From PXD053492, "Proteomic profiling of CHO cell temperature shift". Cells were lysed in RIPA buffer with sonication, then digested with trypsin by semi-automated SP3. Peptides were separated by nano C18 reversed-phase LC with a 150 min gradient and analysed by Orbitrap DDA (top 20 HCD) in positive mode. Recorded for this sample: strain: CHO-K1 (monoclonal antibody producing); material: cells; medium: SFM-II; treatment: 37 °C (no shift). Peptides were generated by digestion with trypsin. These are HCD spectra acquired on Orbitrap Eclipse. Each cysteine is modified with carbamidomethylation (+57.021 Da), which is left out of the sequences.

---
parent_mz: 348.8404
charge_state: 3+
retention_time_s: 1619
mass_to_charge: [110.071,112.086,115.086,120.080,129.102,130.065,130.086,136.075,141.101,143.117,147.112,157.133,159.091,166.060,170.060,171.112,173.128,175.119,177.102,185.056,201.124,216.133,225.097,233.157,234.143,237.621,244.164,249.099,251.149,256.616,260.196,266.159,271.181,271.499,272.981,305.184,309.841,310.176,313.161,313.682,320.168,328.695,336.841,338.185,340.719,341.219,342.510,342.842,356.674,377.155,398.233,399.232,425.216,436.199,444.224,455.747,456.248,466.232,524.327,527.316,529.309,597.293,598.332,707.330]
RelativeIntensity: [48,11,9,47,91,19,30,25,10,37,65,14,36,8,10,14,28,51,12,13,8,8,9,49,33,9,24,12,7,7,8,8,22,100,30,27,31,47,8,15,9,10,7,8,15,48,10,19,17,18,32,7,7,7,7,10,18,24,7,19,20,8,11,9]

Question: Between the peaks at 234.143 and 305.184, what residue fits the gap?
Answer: Observed 71.041, residue mass 71.037, matched to alanine (A).

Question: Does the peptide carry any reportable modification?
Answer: No.

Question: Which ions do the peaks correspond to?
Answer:
ion	m/z
imm. H	110.071
y1-H2O	129.102
y1-NH3	130.086
y1	147.112
imm. W	159.091
a2	173.128
b2	201.124
y2-H2O	216.133
y2	234.143
y4-NH3^2+	237.621
y3	305.184
b3-H2O	320.168
b3	338.185
prec-H2O^3+	342.842
b4	425.216
y6	707.330

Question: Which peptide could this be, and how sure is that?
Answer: SLHSEWASK (0.99)

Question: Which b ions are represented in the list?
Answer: b2, b3 and b4.